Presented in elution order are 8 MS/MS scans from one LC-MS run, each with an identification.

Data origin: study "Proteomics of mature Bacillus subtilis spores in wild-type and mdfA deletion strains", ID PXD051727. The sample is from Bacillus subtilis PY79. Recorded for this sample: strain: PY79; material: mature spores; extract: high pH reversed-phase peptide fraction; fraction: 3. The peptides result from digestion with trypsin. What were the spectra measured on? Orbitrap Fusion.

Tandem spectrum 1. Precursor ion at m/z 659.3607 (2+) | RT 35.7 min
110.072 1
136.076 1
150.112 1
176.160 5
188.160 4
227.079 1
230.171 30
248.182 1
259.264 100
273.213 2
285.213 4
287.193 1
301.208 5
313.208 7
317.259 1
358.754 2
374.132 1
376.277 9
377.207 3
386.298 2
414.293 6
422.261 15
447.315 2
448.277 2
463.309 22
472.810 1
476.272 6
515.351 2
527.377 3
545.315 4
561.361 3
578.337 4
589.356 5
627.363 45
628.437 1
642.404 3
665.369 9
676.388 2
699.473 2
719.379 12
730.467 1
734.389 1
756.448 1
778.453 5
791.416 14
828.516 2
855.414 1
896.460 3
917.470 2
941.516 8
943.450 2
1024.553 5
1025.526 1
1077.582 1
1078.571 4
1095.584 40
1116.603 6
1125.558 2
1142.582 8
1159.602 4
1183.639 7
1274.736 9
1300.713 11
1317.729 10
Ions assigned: {"136.076": "imm Y", "230.171": "intact tag", "376.277": "y(1)", "377.207": "b(1)", "463.309": "y(2)", "476.272": "b(2)-CH4SO", "578.337": "y(3)", "589.356": "b(3)-CH4SO", "627.363": "prec-CH4SO 2+", "665.369": "y(4)", "676.388": "b(4)-CH4SO", "778.453": "y(5)", "791.416": "b(5)-CH4SO", "855.414": "b(5)", "941.516": "y(6)"}
First choice: [TMT6plex]-M[Oxidation]YLSN[Deamidated]SK[TMT6plex]
Reliability: highly likely, 90%
Could also be: none in contention
Error: +1.3 ppm
Residues whose order the peaks leave open: none

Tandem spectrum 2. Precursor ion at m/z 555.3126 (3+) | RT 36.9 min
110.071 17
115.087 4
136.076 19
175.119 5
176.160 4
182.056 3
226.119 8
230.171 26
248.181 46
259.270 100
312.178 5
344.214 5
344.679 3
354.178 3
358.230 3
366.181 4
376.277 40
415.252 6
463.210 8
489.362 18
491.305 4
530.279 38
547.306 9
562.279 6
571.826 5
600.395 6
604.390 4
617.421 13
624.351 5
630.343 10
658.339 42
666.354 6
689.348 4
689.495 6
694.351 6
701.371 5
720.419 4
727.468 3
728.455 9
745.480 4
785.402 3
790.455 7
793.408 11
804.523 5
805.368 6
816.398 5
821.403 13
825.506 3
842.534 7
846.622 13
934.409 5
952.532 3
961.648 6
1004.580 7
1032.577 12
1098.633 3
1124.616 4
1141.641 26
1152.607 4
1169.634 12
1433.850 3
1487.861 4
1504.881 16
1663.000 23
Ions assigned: {"136.076": "imm Y", "230.171": "intact tag", "344.214": "b(1)", "354.178": "int(PQQ)", "376.277": "y(1)", "415.252": "b(2)", "489.362": "y(2)", "530.279": "b(3)", "600.395": "y(3)-NH3", "617.421": "y(3)", "630.343": "a(4)", "658.339": "b(4)", "727.468": "y(4)-H2O", "728.455": "y(4)-NH3", "745.480": "y(4)", "793.408": "a(5)", "821.403": "b(5)", "825.506": "y(5)-NH3", "842.534": "y(5)"}
First choice: [TMT6plex]-NADQYPQQIK[TMT6plex] picked at isotope +1
Reliability: almost certain, 99%
Could also be: none in contention
Residues whose order the peaks leave open: none

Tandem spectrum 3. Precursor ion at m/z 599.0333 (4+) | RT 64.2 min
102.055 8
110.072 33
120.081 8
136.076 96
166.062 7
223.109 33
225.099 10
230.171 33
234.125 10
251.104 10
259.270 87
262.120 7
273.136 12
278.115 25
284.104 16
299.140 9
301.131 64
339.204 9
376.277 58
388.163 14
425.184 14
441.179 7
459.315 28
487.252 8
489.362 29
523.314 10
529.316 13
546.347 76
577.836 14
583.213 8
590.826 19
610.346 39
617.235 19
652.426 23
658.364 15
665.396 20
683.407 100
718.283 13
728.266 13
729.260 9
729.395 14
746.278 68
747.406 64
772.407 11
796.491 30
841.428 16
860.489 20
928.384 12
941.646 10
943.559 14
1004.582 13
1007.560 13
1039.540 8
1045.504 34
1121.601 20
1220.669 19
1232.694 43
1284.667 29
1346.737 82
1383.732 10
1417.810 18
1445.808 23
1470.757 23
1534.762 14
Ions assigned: {"102.055": "imm E", "110.072": "imm H", "120.081": "imm F", "136.076": "imm Y", "230.171": "intact tag", "273.136": "a(2)", "301.131": "b(2)", "376.277": "y(1)", "388.163": "b(3)", "425.184": "int(YNF)", "441.179": "int(YYN)", "459.315": "y(2)-CH4SO", "523.314": "y(2)", "546.347": "y(3)-CH4SO", "610.346": "y(3)", "617.235": "b(5)", "683.407": "y(4)-CH4SO", "718.283": "a(6)", "728.266": "b(6)-H2O", "729.395": "y(4)-H2O", "746.278": "b(6)", "747.406": "y(4)", "796.491": "y(5)-CH4SO", "860.489": "y(5)", "928.384": "b(8)-H2O", "943.559": "y(6)-CH4SO", "1007.560": "y(6)", "1121.601": "y(7)", "1220.669": "y(8)-CH4SO", "1284.667": "y(8)", "1383.732": "y(9)-CH4SO", "1470.757": "y(10)-CH4SO", "1534.762": "y(10)"}
First choice: YHSNDEISYYNFLHSM[Oxidation]K[TMT6plex]
Reliability: almost certain, 99%
Could also be: none in contention
Error: +1.8 ppm
Residues whose order the peaks leave open: Y1-H2, N4-D5, S8-Y9

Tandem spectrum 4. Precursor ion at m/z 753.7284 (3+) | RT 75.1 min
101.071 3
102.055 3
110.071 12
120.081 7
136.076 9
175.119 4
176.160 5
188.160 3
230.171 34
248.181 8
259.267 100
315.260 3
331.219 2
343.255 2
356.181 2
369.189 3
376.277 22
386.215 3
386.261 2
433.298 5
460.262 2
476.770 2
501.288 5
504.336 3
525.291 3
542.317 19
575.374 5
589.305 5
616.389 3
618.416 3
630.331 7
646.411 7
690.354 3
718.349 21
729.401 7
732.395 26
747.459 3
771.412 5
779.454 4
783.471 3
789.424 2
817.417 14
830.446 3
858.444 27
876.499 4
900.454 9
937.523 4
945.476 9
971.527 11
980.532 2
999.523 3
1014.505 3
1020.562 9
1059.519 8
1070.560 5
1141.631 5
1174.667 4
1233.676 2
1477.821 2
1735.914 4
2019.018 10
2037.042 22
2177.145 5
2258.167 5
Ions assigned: {"101.071": "imm Q", "102.055": "imm E", "110.071": "imm H", "120.081": "imm F", "230.171": "intact tag", "376.277": "y(1)", "386.261": "a(2)", "504.336": "y(2)", "575.374": "y(3)", "646.411": "y(4)", "771.412": "b(5)", "783.471": "y(5)", "900.454": "b(6)", "971.527": "a(7)", "999.523": "b(7)", "1070.560": "b(8)"}
First choice: [TMT6plex]-SPIEDEVAFC[Carbamidomethyl]VHAAQK[TMT6plex]
Reliability: almost certain, 98%
Could also be: none in contention
Error: -6.1 ppm
Residues whose order the peaks leave open: S1-D5, F9-V11
Further peaks fit a co-eluting peptide: [TMT6plex]-TEEEVQNVM[Oxidation]AILDRNPR, charge 3, m/z 753.72; its peaks: y(1) 175.119, y(3) 386.215, b(2) 460.262, y(4) 542.317, b(3) 589.305, b(4) 718.349, b(5) 817.417, b(6) 945.476, b(7) 1059.519

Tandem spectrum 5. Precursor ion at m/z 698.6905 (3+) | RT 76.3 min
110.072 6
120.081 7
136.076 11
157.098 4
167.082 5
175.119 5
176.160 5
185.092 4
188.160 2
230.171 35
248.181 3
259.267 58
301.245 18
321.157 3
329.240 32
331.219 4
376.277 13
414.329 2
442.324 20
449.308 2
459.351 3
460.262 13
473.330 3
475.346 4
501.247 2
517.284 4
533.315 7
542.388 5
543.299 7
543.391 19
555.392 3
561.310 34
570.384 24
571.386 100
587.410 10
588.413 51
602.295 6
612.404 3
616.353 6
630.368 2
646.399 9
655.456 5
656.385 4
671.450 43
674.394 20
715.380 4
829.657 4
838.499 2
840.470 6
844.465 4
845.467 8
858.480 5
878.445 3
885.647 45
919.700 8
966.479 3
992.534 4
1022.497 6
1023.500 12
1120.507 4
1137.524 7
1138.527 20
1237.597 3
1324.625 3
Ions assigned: {"136.076": "imm Y", "175.119": "y(1)", "230.171": "intact tag", "321.157": "y(2)-NH3", "331.219": "b(1)", "460.262": "b(2)", "501.247": "y(3)", "533.315": "a(3)", "543.299": "b(3)-H2O", "561.310": "b(3)", "602.295": "y(4)", "646.399": "a(4)", "656.385": "b(4)-H2O", "674.394": "b(4)", "715.380": "y(5)", "840.470": "b(6)-H2O", "858.480": "b(6)", "878.445": "y(6)", "1022.497": "y(8)", "1120.507": "y(9)-NH3", "1137.524": "y(9)"}
First choice: [TMT6plex]-TETIPSVN[Deamidated]GSYLTYYR
Reliability: highly likely, 90%
Could also be: none in contention
Error: -1.1 ppm
Residues whose order the peaks leave open: P5-S6, G9-S10

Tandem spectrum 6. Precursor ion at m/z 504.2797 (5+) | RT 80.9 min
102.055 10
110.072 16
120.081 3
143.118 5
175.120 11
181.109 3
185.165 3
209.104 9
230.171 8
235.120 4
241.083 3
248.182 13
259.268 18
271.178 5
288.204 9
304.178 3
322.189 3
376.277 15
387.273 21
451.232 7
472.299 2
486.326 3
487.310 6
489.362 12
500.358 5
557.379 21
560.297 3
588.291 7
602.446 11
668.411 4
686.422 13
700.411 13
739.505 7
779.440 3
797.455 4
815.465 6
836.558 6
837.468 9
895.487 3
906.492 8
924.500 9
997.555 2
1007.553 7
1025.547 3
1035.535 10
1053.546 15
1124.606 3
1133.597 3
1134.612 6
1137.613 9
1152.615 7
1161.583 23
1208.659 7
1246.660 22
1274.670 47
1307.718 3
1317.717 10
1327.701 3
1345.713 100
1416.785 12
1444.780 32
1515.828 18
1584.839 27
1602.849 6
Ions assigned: {"102.055": "imm E", "110.072": "imm H", "175.120": "y(1)", "230.171": "intact tag", "271.178": "y(2)-NH3", "288.204": "y(2)", "387.273": "y(3)", "451.232": "int(ALEH)", "500.358": "y(4)", "557.379": "y(5)", "668.411": "y(6)-H2O", "686.422": "y(6)", "797.455": "y(7)-H2O", "815.465": "y(7)", "1133.597": "a(9)", "1161.583": "b(9)", "1274.670": "b(10)", "1317.717": "a(11)", "1327.701": "b(11)-H2O", "1345.713": "b(11)", "1416.785": "a(12)", "1444.780": "b(12)", "1515.828": "b(13)", "1584.839": "b(14)-H2O", "1602.849": "b(14)"}
First choice: [TMT6plex]-HALEHGASELAVASVEEGIVLR picked at isotope +1
Reliability: almost certain, 99%
Could also be: none in contention
Residues whose order the peaks leave open: H1-E9

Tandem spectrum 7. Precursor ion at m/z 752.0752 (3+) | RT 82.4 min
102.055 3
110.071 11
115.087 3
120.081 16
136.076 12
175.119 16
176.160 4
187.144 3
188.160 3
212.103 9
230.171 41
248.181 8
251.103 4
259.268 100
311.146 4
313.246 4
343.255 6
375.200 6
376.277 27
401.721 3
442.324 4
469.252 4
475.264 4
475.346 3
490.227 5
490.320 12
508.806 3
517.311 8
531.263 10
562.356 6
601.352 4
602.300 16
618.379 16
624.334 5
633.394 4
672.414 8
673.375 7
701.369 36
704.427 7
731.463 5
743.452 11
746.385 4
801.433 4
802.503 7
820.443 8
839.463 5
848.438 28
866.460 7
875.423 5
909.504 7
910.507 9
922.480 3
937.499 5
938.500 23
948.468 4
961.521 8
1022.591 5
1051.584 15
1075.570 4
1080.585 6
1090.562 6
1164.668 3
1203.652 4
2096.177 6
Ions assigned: {"102.055": "imm E", "120.081": "imm F", "136.076": "imm Y", "230.171": "intact tag", "376.277": "y(1)", "490.320": "y(2)", "531.263": "b(3)", "601.352": "y(3)-NH3", "602.300": "b(4)", "618.379": "y(3)", "673.375": "a(5)", "701.369": "b(5)", "731.463": "y(4)", "802.503": "y(5)", "820.443": "a(6)", "848.438": "b(6)", "910.507": "y(14)-H2O 2+", "961.521": "b(7)", "1075.570": "b(8)"}
First choice: [TMT6plex]-EGDAVFINVNYAIQNK[TMT6plex] picked at isotope +1
Reliability: highly likely, 90%
Could also be: none in contention
Residues whose order the peaks leave open: E1-D3, V9-Y11

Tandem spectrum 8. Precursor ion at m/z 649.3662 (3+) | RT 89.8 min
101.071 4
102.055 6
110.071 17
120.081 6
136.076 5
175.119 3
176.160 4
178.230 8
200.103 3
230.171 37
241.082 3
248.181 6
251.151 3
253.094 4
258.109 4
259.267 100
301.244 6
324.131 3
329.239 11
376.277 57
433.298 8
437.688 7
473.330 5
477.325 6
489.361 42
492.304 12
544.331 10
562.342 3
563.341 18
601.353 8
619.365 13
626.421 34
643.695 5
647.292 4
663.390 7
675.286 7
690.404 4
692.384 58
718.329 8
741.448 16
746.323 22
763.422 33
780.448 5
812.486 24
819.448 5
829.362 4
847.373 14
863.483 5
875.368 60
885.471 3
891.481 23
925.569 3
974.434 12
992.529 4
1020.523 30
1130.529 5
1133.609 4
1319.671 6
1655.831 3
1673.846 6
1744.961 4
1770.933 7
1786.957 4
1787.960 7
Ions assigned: {"101.071": "imm Q", "102.055": "imm E", "110.071": "imm H", "136.076": "imm Y", "200.103": "int(AQ)", "230.171": "intact tag", "251.151": "int(HL)", "253.094": "int(DH)", "258.109": "int(QE)", "301.244": "a(1)", "324.131": "int(ADH)", "329.239": "b(1)", "376.277": "y(1)", "489.361": "y(2)", "492.304": "b(2)", "563.341": "b(3)", "626.421": "y(3)", "692.384": "b(4)", "741.448": "y(4)", "763.422": "b(5)", "812.486": "y(5)", "863.483": "a(6)", "891.481": "b(6)", "925.569": "y(6)", "992.529": "a(7)", "1020.523": "b(7)", "1133.609": "b(8)", "1319.671": "b(10)"}
First choice: [TMT6plex]-VYAEAQEIADHLK[TMT6plex] picked at isotope +1
Reliability: almost certain, 99%
Could also be: none in contention
Residues whose order the peaks leave open: none